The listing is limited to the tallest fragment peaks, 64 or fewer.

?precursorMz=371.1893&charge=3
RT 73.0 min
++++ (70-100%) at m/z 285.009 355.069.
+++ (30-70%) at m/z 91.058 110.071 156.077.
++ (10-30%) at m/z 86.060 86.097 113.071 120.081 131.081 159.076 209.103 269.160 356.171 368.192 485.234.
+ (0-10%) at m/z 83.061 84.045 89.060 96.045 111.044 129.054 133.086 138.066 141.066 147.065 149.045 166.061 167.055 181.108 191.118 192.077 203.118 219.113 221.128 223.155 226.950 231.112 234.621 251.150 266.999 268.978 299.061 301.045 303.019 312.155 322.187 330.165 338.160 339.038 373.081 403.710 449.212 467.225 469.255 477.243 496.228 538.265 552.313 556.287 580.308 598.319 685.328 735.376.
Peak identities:
y1	156.077
y2	269.160
y4	485.234
y5	598.319
y6	735.376
y6^2+	368.192
y7^2+	403.710
y8^2+	477.243
b2	159.076
y1-H2O	138.066
y2-H2O	251.150
y4-H2O	467.225
y5-H2O	580.308
b2-H2O	141.066
b5-H2O	496.228
a2	131.081
LSE-H2O internal	312.155
AHL internal	322.187
LSE internal	330.165
FAH internal	356.171
FAHL internal	469.255
immonium E-H2O	84.045
immonium L/I	86.097
immonium H	110.071
immonium F	120.081
Suggested sequence: GTFAHLSELH (0.99)
Chemical formula: C50H74N14O15
Share of listed intensity explained: 44%
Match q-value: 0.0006
Observed mass: 1110.546 Da
Residues whose order the peaks leave open: G1-T2, S7-E8

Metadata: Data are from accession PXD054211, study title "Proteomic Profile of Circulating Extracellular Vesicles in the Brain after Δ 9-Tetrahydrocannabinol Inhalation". Biological source: Rattus norvegicus. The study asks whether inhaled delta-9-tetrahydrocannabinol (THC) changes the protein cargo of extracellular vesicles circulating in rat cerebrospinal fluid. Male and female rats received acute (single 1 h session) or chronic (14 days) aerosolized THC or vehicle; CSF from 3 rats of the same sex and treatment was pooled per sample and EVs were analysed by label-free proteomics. The digestion used trypsin. Acquisition instrument: Q Exactive HF-X.